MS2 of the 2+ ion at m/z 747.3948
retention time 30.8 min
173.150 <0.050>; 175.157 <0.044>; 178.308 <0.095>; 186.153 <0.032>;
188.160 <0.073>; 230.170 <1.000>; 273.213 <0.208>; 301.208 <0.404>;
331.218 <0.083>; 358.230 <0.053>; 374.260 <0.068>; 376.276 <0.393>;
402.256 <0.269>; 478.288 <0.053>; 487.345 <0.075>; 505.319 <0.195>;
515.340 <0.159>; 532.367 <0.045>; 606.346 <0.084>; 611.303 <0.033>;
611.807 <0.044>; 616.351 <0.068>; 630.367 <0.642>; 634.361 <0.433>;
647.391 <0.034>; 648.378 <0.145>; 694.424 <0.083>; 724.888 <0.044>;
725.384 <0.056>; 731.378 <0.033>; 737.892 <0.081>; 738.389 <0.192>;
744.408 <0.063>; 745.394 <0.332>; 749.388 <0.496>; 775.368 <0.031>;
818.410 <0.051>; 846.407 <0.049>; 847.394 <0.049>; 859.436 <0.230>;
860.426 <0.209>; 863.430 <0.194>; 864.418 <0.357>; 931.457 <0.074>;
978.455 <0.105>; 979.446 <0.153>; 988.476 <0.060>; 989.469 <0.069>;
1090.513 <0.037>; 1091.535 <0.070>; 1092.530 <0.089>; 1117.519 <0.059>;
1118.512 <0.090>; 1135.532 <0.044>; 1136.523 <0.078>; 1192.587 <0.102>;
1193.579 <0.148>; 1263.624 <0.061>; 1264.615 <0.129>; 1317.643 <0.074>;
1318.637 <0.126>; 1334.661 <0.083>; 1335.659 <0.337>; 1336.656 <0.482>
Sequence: (tmt)-ATLDN(deam)DEEK(tmt)
Confidence: 99%
Alternative assignments: none
Modifications: a TMT 6/10/11-plex tag on the N-terminus, deamidation on N5 and a TMT 6/10/11-plex tag on K9; Calculated monoisotopic mass: 1492.7663 Da; Precursor mass error: +5.9 ppm; Explained intensity: 63%; Protein match: Chaperonin 60 subunit beta 1, chloroplastic (CPN60B1, P21240); Position in protein: 485-493; Species: Arabidopsis thaliana; Observed mass: 1492.775 Da; Residues whose order the peaks leave open: none
Explained peaks:
230.170 tag ion
273.213 a(1)
301.208 b(1)
374.260 a(2)
376.276 y(1)
402.256 b(2)
487.345 a(3)
505.319 y(2)
515.340 b(3)
616.351 y(3)-H2O
630.367 b(4)
634.361 y(3)
731.378 y(4)-H2O
738.389 parent-H2O++
745.394 b(5)
749.388 y(4)
846.407 y(5)-H2O
847.394 y(5)-NH3
860.426 b(6)
864.418 y(5)
979.446 y(6)
989.469 b(7)
1090.513 a(8)
1092.530 y(7)
1118.512 b(8)
1193.579 y(8)

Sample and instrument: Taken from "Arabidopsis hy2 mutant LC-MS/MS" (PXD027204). Sampled organism(s): Arabidopsis thaliana. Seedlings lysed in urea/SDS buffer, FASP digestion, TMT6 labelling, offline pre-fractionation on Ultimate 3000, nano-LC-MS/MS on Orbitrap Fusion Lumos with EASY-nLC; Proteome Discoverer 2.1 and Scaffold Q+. The sample: strain: Col-4; material: seedlings; genotype: wild type; medium: half-strength Murashige and Skoog, 1% sucrose, agar; fraction: 5. Enzyme: trypsin. MS2 spectra: HCD, acquired on Orbitrap Fusion Lumos.